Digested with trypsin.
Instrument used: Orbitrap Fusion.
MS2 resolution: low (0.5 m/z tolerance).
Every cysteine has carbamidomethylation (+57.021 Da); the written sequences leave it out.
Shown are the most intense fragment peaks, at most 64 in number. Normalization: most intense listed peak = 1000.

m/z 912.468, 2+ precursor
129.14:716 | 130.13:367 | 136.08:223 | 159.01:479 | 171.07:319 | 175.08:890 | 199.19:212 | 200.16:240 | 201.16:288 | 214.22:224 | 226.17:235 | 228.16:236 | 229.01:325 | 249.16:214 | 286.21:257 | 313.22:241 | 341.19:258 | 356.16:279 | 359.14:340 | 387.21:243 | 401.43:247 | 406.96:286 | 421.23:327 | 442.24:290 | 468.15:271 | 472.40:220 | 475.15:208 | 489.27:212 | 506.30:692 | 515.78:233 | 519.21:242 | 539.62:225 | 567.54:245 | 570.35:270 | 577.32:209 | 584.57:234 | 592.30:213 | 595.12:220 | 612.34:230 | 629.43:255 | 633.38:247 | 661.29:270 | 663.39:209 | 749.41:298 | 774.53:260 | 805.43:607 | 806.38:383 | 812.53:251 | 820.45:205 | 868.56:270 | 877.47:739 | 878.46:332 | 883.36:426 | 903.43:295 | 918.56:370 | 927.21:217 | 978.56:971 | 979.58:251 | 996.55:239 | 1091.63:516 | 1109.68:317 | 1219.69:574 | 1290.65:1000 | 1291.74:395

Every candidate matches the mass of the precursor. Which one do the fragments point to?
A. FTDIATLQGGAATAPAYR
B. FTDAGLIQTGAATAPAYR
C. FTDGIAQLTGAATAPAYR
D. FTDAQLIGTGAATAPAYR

The answer is C, FTDGIAQLTGAATAPAYR.

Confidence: 99%
Marked peaks: 136.08 Imm-Y | 175.08 y1+ | 249.16 b2+ | 421.23 b4+ | 489.27 y4-NH3+ | 506.30 y4+ | 577.32 y5+ | 661.29 y6-NH3+ | 749.41 y7+ | 820.45 y8+ | 877.47 y9+ | 878.46 y9+ iso1 | 903.43 precursor-H2O++ | 978.56 y10+ | 979.58 y10+ iso1 | 1091.63 y11+ | 1219.69 y12+ | 1290.65 y13+ | 1291.74 y13+ iso1